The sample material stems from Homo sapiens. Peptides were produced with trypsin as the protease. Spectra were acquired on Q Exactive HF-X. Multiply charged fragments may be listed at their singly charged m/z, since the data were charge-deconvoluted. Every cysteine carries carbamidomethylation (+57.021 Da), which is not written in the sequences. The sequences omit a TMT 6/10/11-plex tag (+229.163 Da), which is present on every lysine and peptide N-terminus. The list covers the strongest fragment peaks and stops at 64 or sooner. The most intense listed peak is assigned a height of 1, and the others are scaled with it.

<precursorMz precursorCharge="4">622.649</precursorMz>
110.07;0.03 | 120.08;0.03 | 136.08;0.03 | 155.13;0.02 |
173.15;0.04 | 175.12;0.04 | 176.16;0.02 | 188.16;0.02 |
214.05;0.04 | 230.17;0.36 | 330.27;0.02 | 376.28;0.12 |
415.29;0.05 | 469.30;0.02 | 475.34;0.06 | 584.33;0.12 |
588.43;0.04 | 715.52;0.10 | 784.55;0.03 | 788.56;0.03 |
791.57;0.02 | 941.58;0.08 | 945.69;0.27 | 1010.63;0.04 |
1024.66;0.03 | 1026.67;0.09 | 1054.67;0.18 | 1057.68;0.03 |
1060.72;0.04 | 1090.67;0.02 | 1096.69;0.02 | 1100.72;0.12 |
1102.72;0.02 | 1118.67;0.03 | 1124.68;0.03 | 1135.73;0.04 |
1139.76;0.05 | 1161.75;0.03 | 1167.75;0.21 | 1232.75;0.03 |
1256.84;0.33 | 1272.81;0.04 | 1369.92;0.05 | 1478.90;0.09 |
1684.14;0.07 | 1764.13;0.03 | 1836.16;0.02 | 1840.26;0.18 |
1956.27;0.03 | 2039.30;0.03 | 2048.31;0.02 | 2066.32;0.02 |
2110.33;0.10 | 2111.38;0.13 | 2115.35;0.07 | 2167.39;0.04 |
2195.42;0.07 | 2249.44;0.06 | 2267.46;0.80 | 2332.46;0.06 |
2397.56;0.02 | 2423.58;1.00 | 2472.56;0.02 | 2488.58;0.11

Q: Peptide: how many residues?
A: It contains 14 residues.

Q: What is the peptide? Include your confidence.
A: M[+15.9949]GVDKIIPVDKLVK (0.99)

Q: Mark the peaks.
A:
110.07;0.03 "?" | 120.08;0.03 "?" | 136.08;0.03 "?" | 155.13;0.02 "?" |
173.15;0.04 "?" | 175.12;0.04 "?" | 176.16;0.02 "?" | 188.16;0.02 "?" |
214.05;0.04 "?" | 230.17;0.36 "cleaved tag" | 330.27;0.02 "?" | 376.28;0.12 "y1" |
415.29;0.05 "?" | 469.30;0.02 "b3-CH4SO" | 475.34;0.06 "y2" | 584.33;0.12 "b4-CH4SO" |
588.43;0.04 "y3" | 715.52;0.10 "?" | 784.55;0.03 "?" | 788.56;0.03 "?" |
791.57;0.02 "?" | 941.58;0.08 "b11-H2O^2" | 945.69;0.27 "y4" | 1010.63;0.04 "?" |
1024.66;0.03 "?" | 1026.67;0.09 "?" | 1054.67;0.18 "b6-CH4SO" | 1057.68;0.03 "?" |
1060.72;0.04 "y5" | 1090.67;0.02 "a6" | 1096.69;0.02 "?" | 1100.72;0.12 "?" |
1102.72;0.02 "?" | 1118.67;0.03 "b6" | 1124.68;0.03 "?" | 1135.73;0.04 "?" |
1139.76;0.05 "?" | 1161.75;0.03 "?" | 1167.75;0.21 "b7-CH4SO" | 1232.75;0.03 "?" |
1256.84;0.33 "y7" | 1272.81;0.04 "?" | 1369.92;0.05 "y8" | 1478.90;0.09 "b10-CH4SO" |
1684.14;0.07 "?" | 1764.13;0.03 "?" | 1836.16;0.02 "b11-CH4SO" | 1840.26;0.18 "y10" |
1956.27;0.03 "?" | 2039.30;0.03 "?" | 2048.31;0.02 "b13-CH4SO" | 2066.32;0.02 "?" |
2110.33;0.10 "?" | 2111.38;0.13 "y13" | 2115.35;0.07 "?" | 2167.39;0.04 "?" |
2195.42;0.07 "?" | 2249.44;0.06 "?" | 2267.46;0.80 "?" | 2332.46;0.06 "?" |
2397.56;0.02 "?" | 2423.58;1.00 "?" | 2472.56;0.02 "?" | 2488.58;0.11 "?"

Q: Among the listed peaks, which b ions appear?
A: b6.